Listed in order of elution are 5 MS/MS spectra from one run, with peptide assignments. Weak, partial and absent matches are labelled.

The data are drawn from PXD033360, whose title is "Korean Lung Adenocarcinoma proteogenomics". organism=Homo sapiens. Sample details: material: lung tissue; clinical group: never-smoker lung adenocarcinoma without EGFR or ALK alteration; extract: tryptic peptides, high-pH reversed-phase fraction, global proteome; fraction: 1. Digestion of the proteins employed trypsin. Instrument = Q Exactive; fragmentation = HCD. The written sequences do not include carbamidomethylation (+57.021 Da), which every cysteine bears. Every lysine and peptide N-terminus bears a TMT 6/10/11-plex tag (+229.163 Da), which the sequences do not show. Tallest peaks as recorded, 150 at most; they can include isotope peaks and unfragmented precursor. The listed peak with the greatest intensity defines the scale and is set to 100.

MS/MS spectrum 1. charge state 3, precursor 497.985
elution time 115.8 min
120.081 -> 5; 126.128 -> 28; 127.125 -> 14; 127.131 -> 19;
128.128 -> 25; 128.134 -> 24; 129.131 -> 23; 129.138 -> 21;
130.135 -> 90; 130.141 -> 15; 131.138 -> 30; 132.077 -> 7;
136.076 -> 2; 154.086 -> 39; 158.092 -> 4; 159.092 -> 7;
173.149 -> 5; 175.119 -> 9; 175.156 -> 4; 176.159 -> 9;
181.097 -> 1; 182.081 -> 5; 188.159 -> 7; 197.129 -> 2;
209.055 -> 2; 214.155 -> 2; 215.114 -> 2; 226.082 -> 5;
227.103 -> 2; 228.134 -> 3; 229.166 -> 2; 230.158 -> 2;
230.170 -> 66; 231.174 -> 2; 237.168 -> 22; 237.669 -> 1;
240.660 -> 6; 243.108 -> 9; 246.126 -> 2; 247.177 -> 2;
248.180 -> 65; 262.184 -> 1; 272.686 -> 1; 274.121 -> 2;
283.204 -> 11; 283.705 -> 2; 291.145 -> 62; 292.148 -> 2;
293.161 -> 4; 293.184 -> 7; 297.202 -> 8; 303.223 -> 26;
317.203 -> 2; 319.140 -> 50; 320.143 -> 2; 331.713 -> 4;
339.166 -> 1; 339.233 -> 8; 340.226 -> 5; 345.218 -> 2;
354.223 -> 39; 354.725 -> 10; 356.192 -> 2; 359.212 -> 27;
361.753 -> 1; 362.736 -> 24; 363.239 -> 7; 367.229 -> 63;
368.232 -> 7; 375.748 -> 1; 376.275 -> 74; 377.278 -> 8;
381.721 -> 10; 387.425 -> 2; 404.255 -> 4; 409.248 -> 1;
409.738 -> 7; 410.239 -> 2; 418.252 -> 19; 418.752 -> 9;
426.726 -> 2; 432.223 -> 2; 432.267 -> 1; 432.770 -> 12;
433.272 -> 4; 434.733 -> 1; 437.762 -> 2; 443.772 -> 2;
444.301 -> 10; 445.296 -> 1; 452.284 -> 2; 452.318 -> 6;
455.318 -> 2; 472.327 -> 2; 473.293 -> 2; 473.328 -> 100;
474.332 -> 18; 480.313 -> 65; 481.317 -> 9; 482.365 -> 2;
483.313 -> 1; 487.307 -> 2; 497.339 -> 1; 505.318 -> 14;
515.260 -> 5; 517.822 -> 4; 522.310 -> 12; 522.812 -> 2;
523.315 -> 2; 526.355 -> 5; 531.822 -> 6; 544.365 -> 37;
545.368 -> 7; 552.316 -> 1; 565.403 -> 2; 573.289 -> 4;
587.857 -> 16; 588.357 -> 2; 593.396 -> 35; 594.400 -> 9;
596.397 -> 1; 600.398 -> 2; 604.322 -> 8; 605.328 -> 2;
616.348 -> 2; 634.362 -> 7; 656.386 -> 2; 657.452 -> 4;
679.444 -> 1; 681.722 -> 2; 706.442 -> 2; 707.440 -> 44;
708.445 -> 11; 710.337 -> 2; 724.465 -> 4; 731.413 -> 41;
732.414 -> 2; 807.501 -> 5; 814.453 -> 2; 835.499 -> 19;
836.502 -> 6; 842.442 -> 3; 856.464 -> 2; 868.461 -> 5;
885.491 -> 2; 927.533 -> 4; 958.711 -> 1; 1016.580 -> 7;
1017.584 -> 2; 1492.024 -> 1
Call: HLLNQIAPK
Confidence: very high
PTMs: only the fixed ones; Calculated monoisotopic mass: 1490.9339 Da; Residues the ladder does not order: none
Fragment matches:
126.128  reporter
127.125  reporter
127.131  reporter
128.128  reporter
128.134  reporter
129.131  reporter
129.138  reporter
130.135  reporter
130.141  reporter
131.138  reporter
215.114  int. NQ-CO
228.134  int. LN
230.170  tag ion
231.174  tag ion M+1
237.168  y2++
237.669  y2++ M+1
240.660  b2++
243.108  int. NQ
272.686  y3++
297.202  b3++
339.233  a1
345.218  b4-H2O++
354.223  b4++
354.725  b4++ M+1
356.192  int. LNQ
367.229  b1
368.232  b1 M+1
376.275  y1
377.278  y1 M+1
409.248  b5-H2O++
409.738  b5-NH3++
410.239  int. QIAP
418.252  b5++
418.752  b5++ M+1
452.318  a2
455.318  y2-H2O
473.328  y2
474.332  y2 M+1
480.313  b2
481.317  b2 M+1
526.355  y3-H2O
544.365  y3
545.368  y3 M+1
565.403  a3
593.396  b3
594.400  b3 M+1
657.452  y4
679.444  a4
707.440  b4
708.445  b4 M+1
807.501  a5
835.499  b5
836.502  b5 M+1

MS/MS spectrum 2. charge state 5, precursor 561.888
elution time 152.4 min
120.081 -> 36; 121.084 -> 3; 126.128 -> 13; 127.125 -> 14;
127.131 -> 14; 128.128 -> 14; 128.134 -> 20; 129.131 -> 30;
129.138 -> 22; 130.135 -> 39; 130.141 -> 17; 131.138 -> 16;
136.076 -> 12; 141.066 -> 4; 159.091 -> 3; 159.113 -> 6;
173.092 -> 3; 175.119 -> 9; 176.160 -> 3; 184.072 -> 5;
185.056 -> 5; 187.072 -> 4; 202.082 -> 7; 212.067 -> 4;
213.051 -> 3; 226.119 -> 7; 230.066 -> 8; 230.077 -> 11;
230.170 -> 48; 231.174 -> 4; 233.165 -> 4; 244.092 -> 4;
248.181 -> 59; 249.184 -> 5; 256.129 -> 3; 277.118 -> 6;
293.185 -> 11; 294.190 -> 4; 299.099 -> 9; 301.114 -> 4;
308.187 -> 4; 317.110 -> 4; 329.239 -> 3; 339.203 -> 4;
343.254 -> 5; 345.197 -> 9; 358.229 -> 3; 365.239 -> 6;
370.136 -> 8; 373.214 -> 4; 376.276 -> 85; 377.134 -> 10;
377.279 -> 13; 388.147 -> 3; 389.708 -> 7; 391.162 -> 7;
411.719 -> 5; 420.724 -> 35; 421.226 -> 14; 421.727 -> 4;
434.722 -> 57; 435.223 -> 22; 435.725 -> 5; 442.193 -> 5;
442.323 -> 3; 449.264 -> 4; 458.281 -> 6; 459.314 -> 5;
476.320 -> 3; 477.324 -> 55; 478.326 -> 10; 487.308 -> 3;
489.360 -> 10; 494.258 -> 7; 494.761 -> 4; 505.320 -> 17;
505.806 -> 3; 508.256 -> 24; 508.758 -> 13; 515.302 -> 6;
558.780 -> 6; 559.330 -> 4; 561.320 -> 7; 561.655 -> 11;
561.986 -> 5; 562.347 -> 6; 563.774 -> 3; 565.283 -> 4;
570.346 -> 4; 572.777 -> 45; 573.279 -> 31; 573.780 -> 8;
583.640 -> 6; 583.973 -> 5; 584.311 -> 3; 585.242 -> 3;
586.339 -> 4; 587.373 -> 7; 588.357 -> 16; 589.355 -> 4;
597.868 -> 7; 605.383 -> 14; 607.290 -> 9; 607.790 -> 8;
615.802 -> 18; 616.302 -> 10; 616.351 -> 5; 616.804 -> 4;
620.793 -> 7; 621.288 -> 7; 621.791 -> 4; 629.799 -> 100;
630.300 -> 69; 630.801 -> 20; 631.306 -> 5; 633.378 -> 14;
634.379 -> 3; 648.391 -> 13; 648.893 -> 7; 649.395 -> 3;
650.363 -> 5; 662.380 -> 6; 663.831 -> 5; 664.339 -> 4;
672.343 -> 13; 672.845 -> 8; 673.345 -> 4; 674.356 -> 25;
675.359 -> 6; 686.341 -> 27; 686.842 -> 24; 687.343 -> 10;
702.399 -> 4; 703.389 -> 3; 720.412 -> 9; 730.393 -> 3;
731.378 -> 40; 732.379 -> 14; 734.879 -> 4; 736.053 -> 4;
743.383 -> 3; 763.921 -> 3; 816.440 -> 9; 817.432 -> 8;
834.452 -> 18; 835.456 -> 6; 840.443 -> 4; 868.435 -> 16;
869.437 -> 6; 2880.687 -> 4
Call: DLTDGHFENILADNSVNDQTK selected as M+1
Confidence: very high
PTMs: only the fixed ones; Calculated monoisotopic mass: 2803.4030 Da; Residues the ladder does not order: L11-V16
Fragment matches:
120.081  immonium F
121.084  immonium F M+1
126.128  reporter
127.125  reporter
127.131  reporter
128.128  reporter
128.134  reporter
129.131  reporter
129.138  reporter
130.135  reporter
130.141  reporter
131.138  reporter
184.072  int. NS-H2O
187.072  int. AD
202.082  int. NS
230.077  int. DN
230.170  tag ion
231.174  tag ion M+1
244.092  int. EN
277.118  int. FE
299.099  int. DNS-H2O
301.114  int. ADN
317.110  int. DNS
345.197  b1
376.276  y1
377.279  y1 M+1
388.147  int. ADNS
391.162  int. FEN
434.722  b6++
435.223  b6++ M+1
435.725  b6++ M+2
458.281  b2
459.314  y2-H2O
477.324  y2
478.326  y2 M+1
508.256  b7++
508.758  b7++ M+1
559.330  b3
563.774  b8-H2O++
572.777  b8++
573.279  b8++ M+1
573.780  b8++ M+2
587.373  y3-H2O
588.357  y3-NH3
589.355  y3-NH3 M+1
605.383  y3
620.793  b9-H2O++
621.288  b9-NH3++
621.791  b9-NH3++ M+1
629.799  b9++
630.300  b9++ M+1
630.801  b9++ M+2
631.306  b9++ M+3
674.356  b4
675.359  b4 M+1
686.341  b10++
686.842  b10++ M+1
687.343  b10++ M+2
702.399  y4-H2O
703.389  y4-NH3
720.412  y4
731.378  b5
732.379  b5 M+1
816.440  y5-H2O
817.432  y5-NH3
834.452  y5
835.456  y5 M+1
840.443  a6
868.435  b6
869.437  b6 M+1

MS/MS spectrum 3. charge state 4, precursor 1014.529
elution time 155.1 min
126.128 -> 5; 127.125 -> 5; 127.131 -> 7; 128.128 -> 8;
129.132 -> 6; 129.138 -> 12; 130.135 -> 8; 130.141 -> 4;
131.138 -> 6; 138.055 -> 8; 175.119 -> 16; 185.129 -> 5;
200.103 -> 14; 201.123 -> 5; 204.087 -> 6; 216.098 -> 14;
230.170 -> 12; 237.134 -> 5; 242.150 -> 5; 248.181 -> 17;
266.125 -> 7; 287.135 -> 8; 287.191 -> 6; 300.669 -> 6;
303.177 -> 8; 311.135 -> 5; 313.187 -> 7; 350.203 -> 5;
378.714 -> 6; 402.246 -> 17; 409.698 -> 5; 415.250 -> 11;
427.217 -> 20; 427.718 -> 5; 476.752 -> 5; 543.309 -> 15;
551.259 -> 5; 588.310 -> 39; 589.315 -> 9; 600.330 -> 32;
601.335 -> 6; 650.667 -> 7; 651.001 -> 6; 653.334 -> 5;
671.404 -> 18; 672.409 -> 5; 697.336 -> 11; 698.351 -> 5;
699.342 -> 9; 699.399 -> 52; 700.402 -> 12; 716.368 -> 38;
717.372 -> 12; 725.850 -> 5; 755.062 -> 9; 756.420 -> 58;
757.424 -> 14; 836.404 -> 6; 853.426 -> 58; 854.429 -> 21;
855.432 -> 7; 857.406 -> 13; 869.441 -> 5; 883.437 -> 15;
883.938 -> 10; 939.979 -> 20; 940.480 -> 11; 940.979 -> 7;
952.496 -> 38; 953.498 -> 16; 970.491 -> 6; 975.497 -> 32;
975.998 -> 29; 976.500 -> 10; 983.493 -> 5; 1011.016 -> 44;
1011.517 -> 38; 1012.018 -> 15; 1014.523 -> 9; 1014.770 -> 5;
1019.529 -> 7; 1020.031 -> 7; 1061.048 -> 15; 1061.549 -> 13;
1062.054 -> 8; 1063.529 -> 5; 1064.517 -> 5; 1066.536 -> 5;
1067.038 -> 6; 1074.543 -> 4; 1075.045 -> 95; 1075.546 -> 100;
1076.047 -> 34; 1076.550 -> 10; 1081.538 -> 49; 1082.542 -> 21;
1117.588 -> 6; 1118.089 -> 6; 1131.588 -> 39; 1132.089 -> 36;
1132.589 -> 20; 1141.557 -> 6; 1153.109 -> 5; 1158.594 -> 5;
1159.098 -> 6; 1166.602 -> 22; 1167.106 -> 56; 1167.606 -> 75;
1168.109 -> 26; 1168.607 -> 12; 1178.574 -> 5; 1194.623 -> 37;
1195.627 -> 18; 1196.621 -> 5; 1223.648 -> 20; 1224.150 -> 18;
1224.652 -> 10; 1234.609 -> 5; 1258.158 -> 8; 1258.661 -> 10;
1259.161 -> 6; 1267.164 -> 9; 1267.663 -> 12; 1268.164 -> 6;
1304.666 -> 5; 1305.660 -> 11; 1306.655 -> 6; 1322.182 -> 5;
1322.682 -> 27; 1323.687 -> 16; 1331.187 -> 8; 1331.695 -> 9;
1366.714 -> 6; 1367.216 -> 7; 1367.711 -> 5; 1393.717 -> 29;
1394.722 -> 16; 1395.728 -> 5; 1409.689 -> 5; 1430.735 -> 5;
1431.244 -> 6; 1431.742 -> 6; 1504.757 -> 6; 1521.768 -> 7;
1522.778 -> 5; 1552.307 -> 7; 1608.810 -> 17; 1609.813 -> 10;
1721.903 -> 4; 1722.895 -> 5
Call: GQQGVGPPTDNEARELAAQLALSQAQLEVHQGEVQR selected as M+1
Confidence: very high
PTMs: only the fixed ones; Calculated monoisotopic mass: 4053.0831 Da; Residues the ladder does not order: P7-D10, N11-E12, A13-E15, G32-E33
Fragment matches:
126.128  reporter
127.125  reporter
127.131  reporter
128.128  reporter
129.132  reporter
129.138  reporter
130.135  reporter
130.141  reporter
131.138  reporter
175.119  y1
185.129  int. LA
200.103  int. AQ
201.123  int. LS
216.098  int. SQ
230.170  tag ion
237.134  int. VH
242.150  int. QL
266.125  int. HQ
287.135  int. SQA
287.191  b1
303.177  y2
313.187  int. AQL
402.246  y3
415.250  b2
427.217  y7++
427.718  y7++ M+1
476.752  y8++
543.309  b3
588.310  y5
589.315  y5 M+1
600.330  b4
601.335  b4 M+1
653.334  y11-NH3++
671.404  a5
672.409  a5 M+1
699.342  y6-NH3
699.399  b5
700.402  b5 M+1
716.368  y6
717.372  y6 M+1
756.420  b6
757.424  b6 M+1
836.404  y7-NH3
853.426  y7
854.429  y7 M+1
855.432  y7 M+2
883.437  b15++
883.938  b15++ M+1
939.979  b16++
940.480  b16++ M+1
940.979  b16++ M+2
952.496  y8
953.498  y8 M+1
975.497  b17++
975.998  b17++ M+1
976.500  b17++ M+2
1011.016  b18++
1011.517  b18++ M+1
1012.018  b18++ M+2
1063.529  y9-H2O
1064.517  y9-NH3
1066.536  b19-NH3++
1067.038  b19-NH3++ M+1
1075.045  b19++
1075.546  b19++ M+1
1076.047  b19++ M+2
1076.550  b19++ M+3
1081.538  y9
1082.542  y9 M+1
1131.588  b20++
1132.089  b20++ M+1
1132.589  b20++ M+2
1158.594  b21-NH3++
1159.098  b21-NH3++ M+1
1166.602  b10
1167.106  b21++
1167.606  b21++ M+1
1168.109  b21++ M+2
1168.607  b21++ M+3
1194.623  y10
1195.627  y10 M+1
1196.621  y10 M+2
1223.648  b22++
1224.150  b22++ M+1
1224.652  b22++ M+2
1258.158  b23-H2O++
1258.661  b23-H2O++ M+1
1259.161  b23-H2O++ M+2
1267.164  b23++
1267.663  b23++ M+1
1268.164  b23++ M+2
1304.666  y11-H2O
1305.660  y11-NH3
1306.655  y11-NH3 M+1
1322.182  b24-H2O++
1322.682  y11
1323.687  y11 M+1
1331.187  b24++
1331.695  b24++ M+1
1366.714  b25++
1367.216  b25++ M+1
1367.711  b25++ M+2
1393.717  y12
1394.722  y12 M+1
1395.728  y12 M+2
1409.689  b12
1430.735  b26++
1431.244  b26++ M+1
1431.742  b26++ M+2
1504.757  y13-NH3
1521.768  y13
1522.778  y13 M+1
1608.810  y14
1609.813  y14 M+1
1721.903  y15
1722.895  y15 M+1

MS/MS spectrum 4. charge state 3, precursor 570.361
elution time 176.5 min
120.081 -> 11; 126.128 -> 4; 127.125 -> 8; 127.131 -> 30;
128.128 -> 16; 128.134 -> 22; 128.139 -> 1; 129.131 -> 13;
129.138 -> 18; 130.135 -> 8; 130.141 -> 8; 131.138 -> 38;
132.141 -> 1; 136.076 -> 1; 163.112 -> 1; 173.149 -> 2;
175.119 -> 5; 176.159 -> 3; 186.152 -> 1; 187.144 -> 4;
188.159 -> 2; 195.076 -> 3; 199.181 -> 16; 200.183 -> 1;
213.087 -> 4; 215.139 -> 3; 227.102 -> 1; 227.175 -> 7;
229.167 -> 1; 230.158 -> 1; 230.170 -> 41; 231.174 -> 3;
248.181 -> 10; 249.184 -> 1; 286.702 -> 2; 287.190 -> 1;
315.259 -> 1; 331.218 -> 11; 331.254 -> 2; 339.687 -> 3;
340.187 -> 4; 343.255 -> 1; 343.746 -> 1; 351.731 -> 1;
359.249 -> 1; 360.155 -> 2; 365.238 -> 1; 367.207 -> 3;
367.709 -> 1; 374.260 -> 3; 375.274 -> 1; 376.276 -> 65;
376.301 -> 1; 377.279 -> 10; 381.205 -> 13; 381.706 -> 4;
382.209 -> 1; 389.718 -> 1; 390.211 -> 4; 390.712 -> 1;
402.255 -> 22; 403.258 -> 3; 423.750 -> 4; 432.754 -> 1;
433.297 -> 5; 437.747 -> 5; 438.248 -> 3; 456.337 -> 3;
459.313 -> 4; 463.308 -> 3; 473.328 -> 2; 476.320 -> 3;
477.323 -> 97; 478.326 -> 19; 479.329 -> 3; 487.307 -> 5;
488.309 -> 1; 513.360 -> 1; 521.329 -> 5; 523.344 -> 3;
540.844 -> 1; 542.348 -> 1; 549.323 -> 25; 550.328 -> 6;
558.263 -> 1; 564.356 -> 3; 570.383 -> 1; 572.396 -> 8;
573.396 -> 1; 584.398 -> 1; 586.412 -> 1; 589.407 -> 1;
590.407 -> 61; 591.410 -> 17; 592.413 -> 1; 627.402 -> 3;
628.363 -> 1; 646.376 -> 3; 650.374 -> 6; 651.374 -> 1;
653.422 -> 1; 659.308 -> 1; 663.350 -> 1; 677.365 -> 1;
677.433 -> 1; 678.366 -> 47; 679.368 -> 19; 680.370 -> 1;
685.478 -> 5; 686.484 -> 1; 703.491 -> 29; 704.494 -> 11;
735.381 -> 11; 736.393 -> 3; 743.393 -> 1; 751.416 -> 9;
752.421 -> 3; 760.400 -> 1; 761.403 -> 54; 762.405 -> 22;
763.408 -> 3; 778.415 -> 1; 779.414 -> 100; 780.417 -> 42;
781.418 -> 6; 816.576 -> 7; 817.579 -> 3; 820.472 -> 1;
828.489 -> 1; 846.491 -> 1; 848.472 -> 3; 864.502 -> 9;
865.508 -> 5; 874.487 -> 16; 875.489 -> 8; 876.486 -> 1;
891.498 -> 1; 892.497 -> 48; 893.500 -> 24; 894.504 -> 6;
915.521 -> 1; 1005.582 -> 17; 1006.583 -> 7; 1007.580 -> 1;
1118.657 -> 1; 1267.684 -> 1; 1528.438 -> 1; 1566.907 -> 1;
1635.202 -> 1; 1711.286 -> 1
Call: TAFETIILLTK selected as M+1
Confidence: very high
PTMs: only the fixed ones; Calculated monoisotopic mass: 1707.0588 Da; Residues the ladder does not order: none
Fragment matches:
120.081  immonium F
126.128  reporter
127.125  reporter
127.131  reporter
128.128  reporter
128.134  reporter
128.139  reporter
129.131  reporter
129.138  reporter
130.135  reporter
130.141  reporter
131.138  reporter
132.141  reporter M+1
187.144  int. TI-CO
199.181  int. II-CO
200.183  int. II-CO M+1
215.139  int. TI
227.175  int. II
230.158  y2-H2O++
230.170  tag ion
231.174  tag ion M+1
286.702  y3-H2O++
287.190  y3-NH3++
331.218  b1
359.249  y1-NH3
374.260  a2
376.276  y1
377.279  y1 M+1
402.255  b2
403.258  b2 M+1
459.313  y2-H2O
477.323  y2
478.326  y2 M+1
479.329  y2 M+2
521.329  a3
549.323  b3
550.328  b3 M+1
564.356  p-NH3+++
572.396  y3-H2O
573.396  y3-H2O M+1
590.407  y3
591.410  y3 M+1
592.413  y3 M+2
650.374  a4
651.374  a4 M+1
678.366  b4
679.368  b4 M+1
680.370  b4 M+2
685.478  y4-H2O
686.484  y4-H2O M+1
703.491  y4
704.494  y4 M+1
751.416  a5
752.421  a5 M+1
761.403  b5-H2O
762.405  b5-H2O M+1
763.408  b5-H2O M+2
779.414  b5
780.417  b5 M+1
781.418  b5 M+2
816.576  y5
817.579  y5 M+1
864.502  a6
865.508  a6 M+1
874.487  b6-H2O
875.489  b6-H2O M+1
876.486  b6-H2O M+2
892.497  b6
893.500  b6 M+1
894.504  b6 M+2
1005.582  b7
1006.583  b7 M+1
1007.580  b7 M+2
1118.657  b8

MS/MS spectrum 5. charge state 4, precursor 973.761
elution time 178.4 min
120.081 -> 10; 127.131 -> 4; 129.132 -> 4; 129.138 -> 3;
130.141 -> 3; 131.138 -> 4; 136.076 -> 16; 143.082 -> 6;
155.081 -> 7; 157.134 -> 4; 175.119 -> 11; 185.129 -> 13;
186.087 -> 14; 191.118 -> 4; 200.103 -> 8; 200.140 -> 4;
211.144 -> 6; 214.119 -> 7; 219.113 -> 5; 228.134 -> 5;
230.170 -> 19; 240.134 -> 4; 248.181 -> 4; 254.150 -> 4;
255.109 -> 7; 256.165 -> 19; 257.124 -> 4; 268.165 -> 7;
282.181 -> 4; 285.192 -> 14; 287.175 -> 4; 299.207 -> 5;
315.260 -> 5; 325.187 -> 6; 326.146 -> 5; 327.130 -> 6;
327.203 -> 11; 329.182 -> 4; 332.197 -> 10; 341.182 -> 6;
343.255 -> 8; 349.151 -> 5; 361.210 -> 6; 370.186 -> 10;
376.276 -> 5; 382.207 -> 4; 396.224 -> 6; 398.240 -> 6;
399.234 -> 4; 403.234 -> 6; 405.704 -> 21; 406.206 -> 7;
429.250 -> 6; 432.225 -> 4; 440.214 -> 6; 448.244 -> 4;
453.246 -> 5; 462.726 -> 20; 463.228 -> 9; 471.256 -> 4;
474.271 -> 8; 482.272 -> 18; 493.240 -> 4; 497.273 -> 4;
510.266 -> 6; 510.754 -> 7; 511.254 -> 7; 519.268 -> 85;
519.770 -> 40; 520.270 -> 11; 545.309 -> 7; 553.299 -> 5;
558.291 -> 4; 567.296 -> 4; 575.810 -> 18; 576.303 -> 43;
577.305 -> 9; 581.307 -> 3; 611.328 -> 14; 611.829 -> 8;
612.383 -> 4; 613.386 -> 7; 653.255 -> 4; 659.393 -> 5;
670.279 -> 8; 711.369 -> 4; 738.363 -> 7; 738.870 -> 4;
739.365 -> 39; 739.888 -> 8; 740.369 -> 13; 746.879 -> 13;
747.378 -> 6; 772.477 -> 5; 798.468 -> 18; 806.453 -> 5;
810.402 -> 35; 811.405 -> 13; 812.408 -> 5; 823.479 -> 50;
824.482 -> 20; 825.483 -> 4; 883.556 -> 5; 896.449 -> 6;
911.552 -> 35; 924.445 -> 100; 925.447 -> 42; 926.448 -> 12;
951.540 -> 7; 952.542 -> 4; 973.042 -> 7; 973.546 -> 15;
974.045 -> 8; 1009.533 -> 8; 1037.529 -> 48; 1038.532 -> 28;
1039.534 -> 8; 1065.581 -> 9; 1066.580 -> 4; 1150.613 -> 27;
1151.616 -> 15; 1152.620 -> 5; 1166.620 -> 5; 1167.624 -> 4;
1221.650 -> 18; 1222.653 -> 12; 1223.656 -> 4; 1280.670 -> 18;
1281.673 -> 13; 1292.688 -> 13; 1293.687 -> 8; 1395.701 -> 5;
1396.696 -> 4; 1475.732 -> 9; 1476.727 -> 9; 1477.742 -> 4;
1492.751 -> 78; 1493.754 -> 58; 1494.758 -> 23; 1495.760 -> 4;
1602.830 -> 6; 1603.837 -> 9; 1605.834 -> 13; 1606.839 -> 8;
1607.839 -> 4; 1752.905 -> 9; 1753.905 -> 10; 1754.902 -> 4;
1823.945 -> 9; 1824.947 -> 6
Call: MSQYANLLAAQGSIAAALAFLPDNTNQPNIM(+15.99)QLR selected as M+1
Confidence: moderate
Alternatives: MSQYANLLAAQ(+0.98)GSIAAALAFLPDNTNQPNIM(+15.99)QLR (very low)
Fragment matches under the best match:
120.081  immonium F
127.131  reporter
129.132  reporter
129.138  reporter
130.141  reporter
131.138  reporter
136.076  immonium Y
175.119  y1
214.119  int. AAA
230.170  tag ion
256.165  int. LAA
257.124  int. AQG
325.187  int. PNI
327.130  int. PDN
327.203  int. IAAA
329.182  int. GSIA
332.197  int. LAF
349.151  int. YAN
361.210  b1
399.234  y3-NH3
403.234  int. ALAF
429.250  int. AFLP
440.214  int. LPDN
448.244  b2
453.246  int. QPNI
558.291  b3-H2O
576.303  b3
577.305  b3 M+1
612.383  y5-CH4SO
613.386  y5-CH4SO M+1
670.279  int. PDNTNQ
711.369  a4
739.365  b4
740.369  b4 M+1
810.402  b5
811.405  b5 M+1
812.408  b5 M+2
823.479  y7-CH4SO
824.482  y7-CH4SO M+1
825.483  y7-CH4SO M+2
896.449  a6
924.445  b6
925.447  b6 M+1
926.448  b6 M+2
951.540  y8-CH4SO
952.542  y8-CH4SO M+1
1009.533  a7
1037.529  b7
1038.532  b7 M+1
1039.534  b7 M+2
1065.581  y9-CH4SO
1066.580  y9-CH4SO M+1
1150.613  b8
1151.616  b8 M+1
1152.620  b8 M+2
1221.650  b9
1222.653  b9 M+1
1223.656  b9 M+2
1280.670  y11-CH4SO
1281.673  y11-CH4SO M+1
1292.688  b10
1293.687  b10 M+1
1395.701  y12-CH4SO
1396.696  y12-CH4SO M+1
1492.751  y13-CH4SO
1493.754  y13-CH4SO M+1
1494.758  y13-CH4SO M+2
1495.760  y13-CH4SO M+3
1605.834  y14-CH4SO
1606.839  y14-CH4SO M+1
1607.839  y14-CH4SO M+2
1752.905  y15-CH4SO
1753.905  y15-CH4SO M+1
1754.902  y15-CH4SO M+2
1823.945  y16-CH4SO
1824.947  y16-CH4SO M+1